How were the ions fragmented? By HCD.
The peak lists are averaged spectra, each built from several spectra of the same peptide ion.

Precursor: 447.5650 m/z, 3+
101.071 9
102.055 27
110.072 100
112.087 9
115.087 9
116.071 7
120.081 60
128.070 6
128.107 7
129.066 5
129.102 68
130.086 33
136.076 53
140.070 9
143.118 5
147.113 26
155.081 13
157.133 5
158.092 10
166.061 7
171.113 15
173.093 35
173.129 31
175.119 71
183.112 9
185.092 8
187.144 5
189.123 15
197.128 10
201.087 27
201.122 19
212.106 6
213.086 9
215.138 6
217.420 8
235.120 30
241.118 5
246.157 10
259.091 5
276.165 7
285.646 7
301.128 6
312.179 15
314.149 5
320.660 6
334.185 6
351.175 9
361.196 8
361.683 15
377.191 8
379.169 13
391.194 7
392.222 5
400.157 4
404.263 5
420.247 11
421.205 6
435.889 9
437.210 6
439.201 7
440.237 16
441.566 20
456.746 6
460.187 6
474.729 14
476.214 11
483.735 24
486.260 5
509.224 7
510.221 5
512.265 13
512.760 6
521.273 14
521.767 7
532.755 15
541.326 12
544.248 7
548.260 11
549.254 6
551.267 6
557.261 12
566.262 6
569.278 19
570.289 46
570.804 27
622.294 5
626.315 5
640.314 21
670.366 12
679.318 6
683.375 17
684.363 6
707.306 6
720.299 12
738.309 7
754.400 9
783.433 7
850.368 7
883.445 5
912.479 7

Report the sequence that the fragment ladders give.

For the precursor at m/z 447.5650 in charge state 3+, the neutral mass is 1339.673 Da.

y ions read from the C-terminal end; the starting point is water plus a proton (19.018):
y1 175.119: +156.101 = R
y2 276.165: +101.046 = T
y3 404.263: +128.098 = K
y4 541.326: +137.063 = H
y5 670.366: +129.040 = E
y6 783.433: +113.067 = L/I
y7 912.479: +129.046 = E
Spacing between the final y ion and MH+: 428.20 = a stretch of undetermined residues

Partial sequence: [428.20 Da]ELEHKTR. L = Leu or Ile.

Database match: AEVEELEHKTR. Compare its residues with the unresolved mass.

AEVE weighs 428.191, for the gap of 428.20.
Calculated mass 1339.673 Da; observed 1339.673 Da.

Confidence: 0.99
Peak annotations:
102.055 → Imm-E
110.072 → Imm-H
112.087 → Imm-R-NH3
158.092 → y1-NH3
173.093 → a2
175.119 → y1
201.087 → b2
276.165 → y2
392.222 → y6++
404.263 → y3
441.566 → parent-H2O+++
456.746 → y7++
512.265 → y8-H2O++
512.760 → y8-NH3++
521.273 → y8++
521.767 → y8++ 13C
541.326 → y4
570.804 → y9++
626.315 → y10-H2O++
670.366 → y5
783.433 → y6
912.479 → y7